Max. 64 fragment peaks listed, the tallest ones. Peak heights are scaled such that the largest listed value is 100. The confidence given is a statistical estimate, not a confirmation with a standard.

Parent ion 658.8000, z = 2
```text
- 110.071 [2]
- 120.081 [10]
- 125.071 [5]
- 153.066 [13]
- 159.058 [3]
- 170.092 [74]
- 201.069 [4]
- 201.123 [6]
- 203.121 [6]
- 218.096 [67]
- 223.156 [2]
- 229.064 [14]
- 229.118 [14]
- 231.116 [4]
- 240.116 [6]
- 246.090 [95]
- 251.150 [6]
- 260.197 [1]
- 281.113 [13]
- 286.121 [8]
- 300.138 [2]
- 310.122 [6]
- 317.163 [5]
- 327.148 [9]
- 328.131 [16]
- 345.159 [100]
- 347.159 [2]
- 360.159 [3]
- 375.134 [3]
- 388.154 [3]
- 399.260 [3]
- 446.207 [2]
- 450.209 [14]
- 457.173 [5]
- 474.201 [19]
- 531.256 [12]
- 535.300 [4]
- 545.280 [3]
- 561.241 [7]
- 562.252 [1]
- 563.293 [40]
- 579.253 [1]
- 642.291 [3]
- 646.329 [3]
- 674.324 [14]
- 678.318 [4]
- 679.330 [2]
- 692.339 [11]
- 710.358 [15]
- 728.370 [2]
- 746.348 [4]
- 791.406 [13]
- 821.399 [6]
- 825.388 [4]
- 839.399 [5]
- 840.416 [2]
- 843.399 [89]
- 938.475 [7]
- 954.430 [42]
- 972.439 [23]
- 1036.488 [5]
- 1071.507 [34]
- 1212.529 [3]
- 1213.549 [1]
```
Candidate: NMVEPSQHIFD
Chance of being right: 99%
Mods: none | Calculated monoisotopic mass: 1315.5867 Da | Mass error: -0.9 ppm | Matched intensity: 75% | Bond coverage: 6 of 10 | Precursor neutral mass: 1315.585 Da | Residues the ladder does not order: N1-M2, S6-Q7, H8-I9, F10-D11
Matched peaks: 110.071 -> imm. H | 120.081 -> imm. F | 201.123 -> internal-VE-CO | 203.121 -> internal-MV-CO | 218.096 -> a(2) | 223.156 -> internal-HI-CO | 229.064 -> b(2)-NH3 | 229.118 -> internal-VE | 231.116 -> internal-MV | 246.090 -> b(2) | 251.150 -> internal-HI | 281.113 -> y(2) | 317.163 -> a(3) | 327.148 -> b(3)-H2O | 328.131 -> b(3)-NH3 | 345.159 -> b(3) | 360.159 -> internal-MVE | 446.207 -> a(4) | 450.209 -> internal-PSQH | 457.173 -> b(4)-NH3 | 474.201 -> b(4) | 531.256 -> y(4) | 563.293 -> internal-PSQHI | 642.291 -> y(5)-NH3 | 710.358 -> internal-PSQHIF | 746.348 -> y(6) | 825.388 -> y(7)-H2O | 843.399 -> y(7) | 954.430 -> y(8)-H2O | 972.439 -> y(8) | 1036.488 -> b(9) | 1071.507 -> y(9)

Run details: The material is from Homo sapiens. Fragment ions were generated by HCD.